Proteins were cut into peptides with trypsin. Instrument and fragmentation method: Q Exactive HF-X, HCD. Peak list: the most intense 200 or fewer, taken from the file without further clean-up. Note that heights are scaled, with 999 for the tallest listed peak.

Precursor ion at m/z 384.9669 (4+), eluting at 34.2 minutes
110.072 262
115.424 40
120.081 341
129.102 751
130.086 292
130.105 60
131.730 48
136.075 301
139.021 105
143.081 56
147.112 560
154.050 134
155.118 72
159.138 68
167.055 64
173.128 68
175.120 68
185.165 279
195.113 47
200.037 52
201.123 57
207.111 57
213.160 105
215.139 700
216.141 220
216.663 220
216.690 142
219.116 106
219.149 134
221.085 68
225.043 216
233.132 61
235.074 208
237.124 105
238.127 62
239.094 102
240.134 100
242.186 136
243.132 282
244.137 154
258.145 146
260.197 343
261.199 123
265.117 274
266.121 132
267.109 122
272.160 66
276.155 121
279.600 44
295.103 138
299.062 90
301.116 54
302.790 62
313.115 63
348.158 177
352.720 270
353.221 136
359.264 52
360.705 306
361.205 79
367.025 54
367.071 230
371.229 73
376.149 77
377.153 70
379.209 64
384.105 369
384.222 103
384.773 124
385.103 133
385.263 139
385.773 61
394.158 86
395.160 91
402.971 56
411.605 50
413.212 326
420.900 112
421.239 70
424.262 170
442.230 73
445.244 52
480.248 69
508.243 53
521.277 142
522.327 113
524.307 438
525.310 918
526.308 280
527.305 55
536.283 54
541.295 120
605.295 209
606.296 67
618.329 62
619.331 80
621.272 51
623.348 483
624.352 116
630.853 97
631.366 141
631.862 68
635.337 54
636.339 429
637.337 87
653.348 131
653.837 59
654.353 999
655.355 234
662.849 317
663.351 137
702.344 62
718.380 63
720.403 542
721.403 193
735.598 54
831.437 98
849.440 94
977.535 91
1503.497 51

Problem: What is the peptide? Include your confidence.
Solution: VLSM(+15.99)LKEPPLHEK [99%]

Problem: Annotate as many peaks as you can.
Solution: 110.07 is imm(H) | 129.10 is y1-18 | 130.09 is y1-17 | 130.11 is y1-18 iso1 | 147.11 is y1 | 185.17 is a2 | 207.11 is y3^2 | 213.16 is b2 | 258.15 is y2-18 | 276.16 is y2 | 348.16 is int(LSM(+15.99)) | 360.71 is y6^2 | 361.21 is y6^2 iso1 | 371.23 is int(LKE) | 413.21 is y3 | 442.23 is y11^3 | 619.33 is y10^2 | 623.35 is y5 | 624.35 is y5 iso1 | 630.85 is y11-64^2 | 653.84 is y11-18^2 | 662.85 is y11^2 | 663.35 is y11^2 iso1 | 720.40 is y6 | 721.40 is y6 iso1 | 831.44 is y7-18 | 849.44 is y7 | 977.54 is y8

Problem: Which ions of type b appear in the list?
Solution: b2.

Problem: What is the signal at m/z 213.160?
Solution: The peak at m/z 213.160 is assigned to b2, which represents the first 2 residues (VL), charge 1+.